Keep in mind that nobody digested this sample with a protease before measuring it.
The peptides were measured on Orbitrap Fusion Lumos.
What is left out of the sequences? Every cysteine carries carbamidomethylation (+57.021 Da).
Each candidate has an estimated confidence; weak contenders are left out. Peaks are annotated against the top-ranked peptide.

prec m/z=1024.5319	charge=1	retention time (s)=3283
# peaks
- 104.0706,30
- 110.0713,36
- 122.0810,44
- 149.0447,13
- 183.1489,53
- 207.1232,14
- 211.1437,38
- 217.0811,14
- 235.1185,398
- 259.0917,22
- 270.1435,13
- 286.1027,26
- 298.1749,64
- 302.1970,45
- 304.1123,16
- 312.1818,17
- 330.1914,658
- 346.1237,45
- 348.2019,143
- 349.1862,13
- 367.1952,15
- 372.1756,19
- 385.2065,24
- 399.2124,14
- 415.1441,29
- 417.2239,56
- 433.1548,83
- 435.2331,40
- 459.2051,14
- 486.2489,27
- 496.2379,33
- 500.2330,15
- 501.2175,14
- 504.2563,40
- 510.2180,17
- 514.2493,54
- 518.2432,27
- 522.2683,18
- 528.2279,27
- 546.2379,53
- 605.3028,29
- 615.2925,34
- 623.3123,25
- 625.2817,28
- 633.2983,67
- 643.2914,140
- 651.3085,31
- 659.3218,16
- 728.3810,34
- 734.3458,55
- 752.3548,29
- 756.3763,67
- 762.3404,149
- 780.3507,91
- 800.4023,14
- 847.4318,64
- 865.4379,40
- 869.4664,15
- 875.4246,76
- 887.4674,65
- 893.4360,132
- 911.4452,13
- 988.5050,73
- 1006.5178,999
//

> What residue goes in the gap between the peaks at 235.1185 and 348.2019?
Gap of 113.0834 observed, consistent with residue mass 113.0841 for leucine or isoleucine (L/I).

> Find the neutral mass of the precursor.
Taking the proton mass 1.00728 off the m/z and then multiplying by 1 gives 1023.525 Da.

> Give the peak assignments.
887.47 (y8) | 235.12 (b2) | 348.20 (b3) | 435.23 (b4) | 522.27 (b5) | 651.31 (b6) | 780.35 (b7) | 893.44 (b8) | 659.32 (y6-H2O) | 869.47 (y8-H2O) | 417.22 (b4-H2O) | 504.26 (b5-H2O) | 633.30 (b6-H2O) | 762.34 (b7-H2O) | 875.42 (b8-H2O) | 207.12 (a2) | 623.31 (a6) | 752.35 (a7) | 865.44 (a8) | 1006.52 (precursor-H2O) | 183.15 (PI-CO internal) | 211.14 (PI internal) | 217.08 (SE internal) | 259.09 (EE internal) | 286.10 (SSE-H2O internal) | 298.17 (PIS internal) | 304.11 (SSE internal) | 346.12 (SEE internal) | 372.18 (EEL internal) | 385.21 (PISS internal) | 433.15 (SSEE internal) | 459.21 (SEEL internal) | 514.25 (PISSE internal) | 643.29 (PISSEE internal) | 110.07 (imm(H))

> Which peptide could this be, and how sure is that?
#1 HPISSEELL (prob. 99%)

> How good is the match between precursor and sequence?
The error is +0.9 ppm, given a calculated m/z of 1024.5310.

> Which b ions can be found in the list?
b2, b3, b4, b5, b6, b7 and b8.

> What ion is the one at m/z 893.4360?
m/z 893.4360 is identified as b8, representing the first 8 residues (HPISSEEL), charge 1+.

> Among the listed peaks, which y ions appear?
y8.